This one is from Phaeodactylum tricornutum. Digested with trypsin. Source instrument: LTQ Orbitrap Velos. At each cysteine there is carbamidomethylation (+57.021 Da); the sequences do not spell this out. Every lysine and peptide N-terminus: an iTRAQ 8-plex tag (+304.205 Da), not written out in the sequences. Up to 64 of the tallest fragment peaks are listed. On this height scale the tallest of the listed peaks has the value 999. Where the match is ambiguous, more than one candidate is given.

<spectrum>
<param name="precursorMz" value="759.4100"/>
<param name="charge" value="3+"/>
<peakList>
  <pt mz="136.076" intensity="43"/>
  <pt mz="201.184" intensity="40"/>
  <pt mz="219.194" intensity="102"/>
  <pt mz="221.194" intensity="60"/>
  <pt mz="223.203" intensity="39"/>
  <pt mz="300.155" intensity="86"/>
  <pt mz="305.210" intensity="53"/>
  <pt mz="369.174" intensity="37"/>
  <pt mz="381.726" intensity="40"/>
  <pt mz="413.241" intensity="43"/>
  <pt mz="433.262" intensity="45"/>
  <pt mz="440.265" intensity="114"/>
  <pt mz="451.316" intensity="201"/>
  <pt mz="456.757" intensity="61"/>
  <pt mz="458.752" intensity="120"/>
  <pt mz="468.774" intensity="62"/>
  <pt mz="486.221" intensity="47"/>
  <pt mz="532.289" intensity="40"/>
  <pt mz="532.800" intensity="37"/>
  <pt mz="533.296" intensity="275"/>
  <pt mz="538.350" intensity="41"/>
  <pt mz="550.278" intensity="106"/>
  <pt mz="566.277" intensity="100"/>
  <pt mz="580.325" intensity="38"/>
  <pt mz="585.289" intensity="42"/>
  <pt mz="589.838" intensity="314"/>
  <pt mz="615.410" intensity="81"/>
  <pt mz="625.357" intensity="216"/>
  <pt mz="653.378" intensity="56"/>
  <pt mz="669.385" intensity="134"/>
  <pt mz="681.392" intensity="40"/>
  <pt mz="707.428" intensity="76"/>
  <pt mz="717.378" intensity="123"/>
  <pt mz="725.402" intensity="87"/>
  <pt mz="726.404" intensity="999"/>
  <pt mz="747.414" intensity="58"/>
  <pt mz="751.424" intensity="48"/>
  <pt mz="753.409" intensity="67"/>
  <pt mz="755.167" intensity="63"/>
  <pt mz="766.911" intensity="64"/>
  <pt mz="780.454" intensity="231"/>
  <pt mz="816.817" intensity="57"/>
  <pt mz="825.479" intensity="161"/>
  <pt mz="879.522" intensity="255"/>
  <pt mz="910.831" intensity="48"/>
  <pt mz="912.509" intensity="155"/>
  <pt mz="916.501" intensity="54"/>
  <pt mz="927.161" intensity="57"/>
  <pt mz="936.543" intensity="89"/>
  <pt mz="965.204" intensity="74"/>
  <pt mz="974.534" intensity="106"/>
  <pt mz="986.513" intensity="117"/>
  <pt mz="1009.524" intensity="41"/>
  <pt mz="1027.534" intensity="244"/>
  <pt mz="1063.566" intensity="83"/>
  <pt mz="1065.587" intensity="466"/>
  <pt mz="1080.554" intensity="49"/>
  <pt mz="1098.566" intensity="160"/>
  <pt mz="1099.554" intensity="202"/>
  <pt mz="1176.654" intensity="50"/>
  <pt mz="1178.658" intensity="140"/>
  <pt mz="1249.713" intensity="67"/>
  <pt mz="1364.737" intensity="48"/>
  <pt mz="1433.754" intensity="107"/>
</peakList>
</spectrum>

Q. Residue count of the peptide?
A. Residues: 15.

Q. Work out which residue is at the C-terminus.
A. Residue: lysine (K).

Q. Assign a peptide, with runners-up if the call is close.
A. QFTVVGELADSVGW(+31.99)K [0.90]

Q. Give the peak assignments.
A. 300.16 is int GEL | 305.21 is cleaved tag | 413.24 is y_4(2+) | 451.32 is y_1 | 456.76 is y_5(2+) | 669.39 is y_2 | 681.39 is b_3 | 726.40 is y_3 | 753.41 is parent-H2O(3+) | 780.45 is b_4 | 825.48 is y_4 | 879.52 is b_5 | 912.51 is y_5 | 936.54 is b_6 | 1009.52 is y_6-H2O | 1027.53 is y_6 | 1065.59 is b_7 | 1080.55 is y_7-H2O | 1098.57 is y_7 | 1178.66 is b_8 | 1249.71 is b_9 | 1364.74 is b_10 | 1433.75 is b_11-H2O

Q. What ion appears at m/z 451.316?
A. That peak, m/z 451.316, is y_1: the last residue (K), charge 1+.